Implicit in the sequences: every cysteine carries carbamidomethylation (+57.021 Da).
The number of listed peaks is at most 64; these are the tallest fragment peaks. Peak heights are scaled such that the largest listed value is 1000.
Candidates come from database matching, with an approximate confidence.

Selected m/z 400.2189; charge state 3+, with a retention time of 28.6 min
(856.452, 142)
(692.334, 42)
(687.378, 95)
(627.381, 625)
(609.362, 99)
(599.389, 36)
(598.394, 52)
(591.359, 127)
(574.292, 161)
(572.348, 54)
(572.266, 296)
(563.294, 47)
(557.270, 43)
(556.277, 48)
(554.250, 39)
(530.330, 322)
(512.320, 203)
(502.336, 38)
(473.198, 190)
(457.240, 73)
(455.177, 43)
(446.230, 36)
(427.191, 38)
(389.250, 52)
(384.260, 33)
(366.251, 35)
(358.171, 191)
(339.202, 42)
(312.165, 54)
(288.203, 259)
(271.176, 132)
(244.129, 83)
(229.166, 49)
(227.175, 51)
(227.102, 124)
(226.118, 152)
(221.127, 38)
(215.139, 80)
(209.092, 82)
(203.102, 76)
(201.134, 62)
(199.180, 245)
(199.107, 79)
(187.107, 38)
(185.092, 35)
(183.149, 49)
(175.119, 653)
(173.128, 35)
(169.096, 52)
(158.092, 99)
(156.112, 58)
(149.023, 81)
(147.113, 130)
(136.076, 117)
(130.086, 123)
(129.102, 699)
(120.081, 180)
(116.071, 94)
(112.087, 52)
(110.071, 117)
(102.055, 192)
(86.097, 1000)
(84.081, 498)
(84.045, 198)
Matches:
1) VDKGGDPELIR	0.99
Modified residues: none
Monoisotopic mass: 1197.6354 Da
Matched intensity: 61%
Source protein: serine--tRNA ligase (G4VIZ9)
Measured neutral mass: 1197.635 Da
Order taken from the database: V1-K3, E8-L9
Labelled peaks: {"y1 +R": 175.119, "y2 +I": 288.203, "y4 +EL": 530.330, "y5 +P": 627.381, "y8 +GGD": 856.452, "b5": 457.240, "b6 +D": 572.266, "y1-NH3": 158.092, "y2-NH3": 271.176, "y3-NH3": 384.260, "y4-H2O": 512.320, "a2": 187.107, "int. PE-CO": 199.107, "int. LI-CO": 199.180, "int. PE-H2O": 209.092, "int. PE": 227.102, "int. LI": 227.175, "int. DK": 244.129, "int. DKGG": 358.171, "E-H2O immonium": 84.045, "K-NH3 immonium": 84.081, "L/I immonium": 86.097, "E immonium": 102.055, "R-NH3 immonium": 112.087}

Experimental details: organism=Schistosoma mansoni. Conditions of this sample: material: male posterior third (back end); time: adult, 45 days after mouse infection; sex: male. Digestion protease: trypsin.